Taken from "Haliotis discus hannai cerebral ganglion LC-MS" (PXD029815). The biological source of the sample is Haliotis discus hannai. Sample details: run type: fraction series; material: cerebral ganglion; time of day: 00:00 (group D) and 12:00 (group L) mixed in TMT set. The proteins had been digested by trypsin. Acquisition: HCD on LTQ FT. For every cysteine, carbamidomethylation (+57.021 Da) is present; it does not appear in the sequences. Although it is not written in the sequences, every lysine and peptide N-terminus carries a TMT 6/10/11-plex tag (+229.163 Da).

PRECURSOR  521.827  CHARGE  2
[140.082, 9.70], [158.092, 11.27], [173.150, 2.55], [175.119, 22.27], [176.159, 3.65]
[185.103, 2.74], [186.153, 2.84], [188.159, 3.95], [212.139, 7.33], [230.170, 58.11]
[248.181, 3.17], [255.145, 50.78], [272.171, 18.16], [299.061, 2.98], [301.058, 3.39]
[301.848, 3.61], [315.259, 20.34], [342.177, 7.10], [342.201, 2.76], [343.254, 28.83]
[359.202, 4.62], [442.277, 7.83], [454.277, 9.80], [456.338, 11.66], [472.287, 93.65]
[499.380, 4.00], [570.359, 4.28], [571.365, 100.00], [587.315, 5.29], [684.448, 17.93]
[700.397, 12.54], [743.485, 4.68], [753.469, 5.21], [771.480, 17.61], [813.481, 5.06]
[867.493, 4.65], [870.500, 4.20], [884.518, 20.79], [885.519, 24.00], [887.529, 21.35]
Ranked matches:
1. IIDLSPR (almost certain, 99%)
Explained intensity: 78%
Cleavages seen: 6 of 6
Measured neutral mass: 1041.639 Da
Cleavage: one end was not made by the enzyme
Ions assigned:
[140.082, 9.70] <?>, [158.092, 11.27] <y1-NH3>, [173.150, 2.55] <?>, [175.119, 22.27] <y1>, [176.159, 3.65] <?>
[185.103, 2.74] <?>, [186.153, 2.84] <?>, [188.159, 3.95] <?>, [212.139, 7.33] <?>, [230.170, 58.11] <whole tag>
[248.181, 3.17] <?>, [255.145, 50.78] <y2-NH3>, [272.171, 18.16] <y2>, [299.061, 2.98] <?>, [301.058, 3.39] <?>
[301.848, 3.61] <?>, [315.259, 20.34] <a1>, [342.177, 7.10] <y3-NH3>, [342.201, 2.76] <int. IDL>, [343.254, 28.83] <b1>
[359.202, 4.62] <y3>, [442.277, 7.83] <?>, [454.277, 9.80] <y4-H2O>, [456.338, 11.66] <b2>, [472.287, 93.65] <y4>
[499.380, 4.00] <?>, [570.359, 4.28] <?>, [571.365, 100.00] <b3>, [587.315, 5.29] <y5>, [684.448, 17.93] <b4>
[700.397, 12.54] <y6>, [743.485, 4.68] <a5>, [753.469, 5.21] <b5-H2O>, [771.480, 17.61] <b5>, [813.481, 5.06] <?>
[867.493, 4.65] <?>, [870.500, 4.20] <?>, [884.518, 20.79] <?>, [885.519, 24.00] <?>, [887.529, 21.35] <?>